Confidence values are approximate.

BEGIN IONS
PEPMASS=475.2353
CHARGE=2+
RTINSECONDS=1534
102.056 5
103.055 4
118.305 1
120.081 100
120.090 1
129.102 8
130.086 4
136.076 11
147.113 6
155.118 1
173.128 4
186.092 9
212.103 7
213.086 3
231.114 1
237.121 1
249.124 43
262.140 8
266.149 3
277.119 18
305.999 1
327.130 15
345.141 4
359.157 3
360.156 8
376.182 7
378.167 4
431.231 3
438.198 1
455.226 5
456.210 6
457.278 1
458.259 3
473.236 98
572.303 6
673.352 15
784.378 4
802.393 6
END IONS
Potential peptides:
  FETVPNDK, 0.99
Elemental formula: C42H64N10O15
Theoretical neutral mass: 948.4553 Da
Intensity explained: 88%
Backbone bonds with an ion: 7 of 7
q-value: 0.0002
Protein match: UDP-N-acetylmuramoyl-L-alanyl-D-glutamate--2,6-diaminopimelate ligase (murE, Q182Z8)
Protein positions: 332-339
Organism: Clostridioides difficile
Measured neutral mass: 948.456 Da
Annotation:
102.056	imm E
120.081	imm F
129.102	y1-18
130.086	y1-17
147.113	y1
212.103	internal PN
237.121	y4^2
249.124	a2
262.140	y2
277.119	b2
327.130	internal PND
359.157	y3-17
360.156	b3-18
376.182	y3
378.167	b3
455.226	y4-18
456.210	y4-17
473.236	y4
572.303	y5
673.352	y6
784.378	y7-18
802.393	y7

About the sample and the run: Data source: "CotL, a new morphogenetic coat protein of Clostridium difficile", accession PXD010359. The sample was taken from Clostridioides difficile 630. The proteins were cleaved with trypsin. MS2 spectra: HCD, acquired on Q Exactive HF.